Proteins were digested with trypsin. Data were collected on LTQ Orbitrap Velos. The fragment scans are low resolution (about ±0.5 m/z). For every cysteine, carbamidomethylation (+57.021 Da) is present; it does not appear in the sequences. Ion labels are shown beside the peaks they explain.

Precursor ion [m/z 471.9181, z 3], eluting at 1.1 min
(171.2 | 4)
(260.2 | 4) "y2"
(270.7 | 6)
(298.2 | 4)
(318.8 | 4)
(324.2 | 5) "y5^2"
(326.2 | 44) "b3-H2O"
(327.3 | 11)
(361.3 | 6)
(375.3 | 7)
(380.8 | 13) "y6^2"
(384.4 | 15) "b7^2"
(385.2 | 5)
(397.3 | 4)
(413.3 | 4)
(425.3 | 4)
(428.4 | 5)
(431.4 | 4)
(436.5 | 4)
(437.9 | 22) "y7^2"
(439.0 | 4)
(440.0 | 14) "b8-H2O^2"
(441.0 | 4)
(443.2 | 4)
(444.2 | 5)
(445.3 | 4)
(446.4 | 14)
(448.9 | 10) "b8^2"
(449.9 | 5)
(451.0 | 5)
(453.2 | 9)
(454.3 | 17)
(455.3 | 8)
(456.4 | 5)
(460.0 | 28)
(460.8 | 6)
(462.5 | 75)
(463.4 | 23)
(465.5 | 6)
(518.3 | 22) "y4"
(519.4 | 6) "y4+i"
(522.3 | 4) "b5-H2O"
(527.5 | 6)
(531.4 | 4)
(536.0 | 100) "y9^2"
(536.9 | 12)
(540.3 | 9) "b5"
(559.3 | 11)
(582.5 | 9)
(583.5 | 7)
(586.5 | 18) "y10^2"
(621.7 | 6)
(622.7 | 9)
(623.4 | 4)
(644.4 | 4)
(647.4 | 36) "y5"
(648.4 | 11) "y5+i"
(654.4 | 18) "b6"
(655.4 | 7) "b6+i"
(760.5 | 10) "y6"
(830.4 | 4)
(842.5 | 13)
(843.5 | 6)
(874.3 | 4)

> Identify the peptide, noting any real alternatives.
EITPVNIEEELK
Match confidence: 99%

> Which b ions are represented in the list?
b5, b6, b7 and b8.